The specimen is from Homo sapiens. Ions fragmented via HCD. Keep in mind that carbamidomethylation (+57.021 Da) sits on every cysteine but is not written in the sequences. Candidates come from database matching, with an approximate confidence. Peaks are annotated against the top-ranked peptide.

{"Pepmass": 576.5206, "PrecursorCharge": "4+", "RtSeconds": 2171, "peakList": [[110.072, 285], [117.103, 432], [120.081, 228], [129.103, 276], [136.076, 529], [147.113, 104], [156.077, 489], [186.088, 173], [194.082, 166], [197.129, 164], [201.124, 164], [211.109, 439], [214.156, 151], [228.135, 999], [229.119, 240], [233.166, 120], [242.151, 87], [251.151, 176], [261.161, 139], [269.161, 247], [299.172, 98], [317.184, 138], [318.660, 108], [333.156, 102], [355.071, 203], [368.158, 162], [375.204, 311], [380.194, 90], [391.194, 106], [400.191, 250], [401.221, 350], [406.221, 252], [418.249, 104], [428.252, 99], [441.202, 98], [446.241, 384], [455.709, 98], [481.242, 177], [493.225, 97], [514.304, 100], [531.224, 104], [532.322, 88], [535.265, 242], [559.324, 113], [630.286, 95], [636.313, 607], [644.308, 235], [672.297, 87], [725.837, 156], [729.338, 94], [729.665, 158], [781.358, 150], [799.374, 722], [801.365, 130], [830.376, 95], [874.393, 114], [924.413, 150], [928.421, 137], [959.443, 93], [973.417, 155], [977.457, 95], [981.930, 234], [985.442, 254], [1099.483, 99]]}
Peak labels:
imm. H: 110.072
imm. F: 120.081
y3³⁺: 136.076
y1: 156.077
internal ID-CO: 201.124
b2-NH3: 211.109
internal QI-CO: 214.156
b2: 228.135
internal ID: 229.119
internal QI: 242.151
y2-H2O: 251.151
y2: 269.161
y5²⁺: 318.660
internal TEH: 368.158
internal EHL: 380.194
y6²⁺: 400.191
y3: 406.221
y7-H2O²⁺: 455.709
internal TEHL: 481.242
y8²⁺: 493.225
internal YTEH: 531.224
y4: 535.265
y5: 636.313
y6-H2O: 781.358
y6: 799.374
y15²⁺: 924.413
y7: 928.421
y16-NH3²⁺: 973.417
y16²⁺: 981.930
y8: 985.442
y9: 1099.483
Proposed peptide: VQIDTFKQN(+0.98)ENGEYTEHLH
ID confidence: 0.45
Runners-up: VQIDTFKQ(+0.98)NENGEYTEHLH (0.35); VQIDTFKQNEN(+0.98)GEYTEHLH (0.15)
The doubt is over which residue is modified.